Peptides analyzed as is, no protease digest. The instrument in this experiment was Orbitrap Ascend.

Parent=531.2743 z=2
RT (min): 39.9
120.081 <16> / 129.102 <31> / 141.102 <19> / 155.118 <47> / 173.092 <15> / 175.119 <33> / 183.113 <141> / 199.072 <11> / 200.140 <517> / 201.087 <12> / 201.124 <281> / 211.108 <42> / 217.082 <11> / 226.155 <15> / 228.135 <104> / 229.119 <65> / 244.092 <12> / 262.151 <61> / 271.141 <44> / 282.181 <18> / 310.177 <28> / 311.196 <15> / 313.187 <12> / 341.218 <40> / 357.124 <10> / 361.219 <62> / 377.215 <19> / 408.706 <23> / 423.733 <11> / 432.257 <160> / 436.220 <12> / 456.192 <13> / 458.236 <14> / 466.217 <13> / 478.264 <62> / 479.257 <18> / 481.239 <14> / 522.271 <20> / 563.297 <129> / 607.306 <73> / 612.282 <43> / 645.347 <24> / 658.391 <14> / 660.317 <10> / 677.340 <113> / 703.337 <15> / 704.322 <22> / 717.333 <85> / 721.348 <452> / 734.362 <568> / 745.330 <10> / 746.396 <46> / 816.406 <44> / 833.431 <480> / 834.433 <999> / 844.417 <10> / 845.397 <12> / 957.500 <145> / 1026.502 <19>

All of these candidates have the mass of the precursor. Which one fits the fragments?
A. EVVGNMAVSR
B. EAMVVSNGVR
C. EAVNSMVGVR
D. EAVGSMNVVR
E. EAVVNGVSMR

A fits best. The b and y ions that match come to 9 for A, 2 for B, 2 for C, 2 for D and 2 for E.

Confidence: 99%
Fragment annotation:
175.119: y1
201.124: a2
211.108: b2-H2O
229.119: b2
262.151: y2
271.141: int. VGN
310.177: b3-H2O
361.219: y3
408.706: y8-NH3^2+
432.257: y4
458.236: y9-NH3^2+
481.239: b5-H2O
522.271: parent-H2O^2+
563.297: y5
612.282: b6-H2O
660.317: y6-NH3
677.340: y6
717.333: y7-NH3
734.362: y7
816.406: y8-NH3
833.431: y8
Apparently also in the isolation window: NIINETTTR, 2+, precursor 531.28. Ions: b2 228.135, b3 341.218, y3 377.215, y4 478.264, y5 607.306, y6 721.348, y7 834.433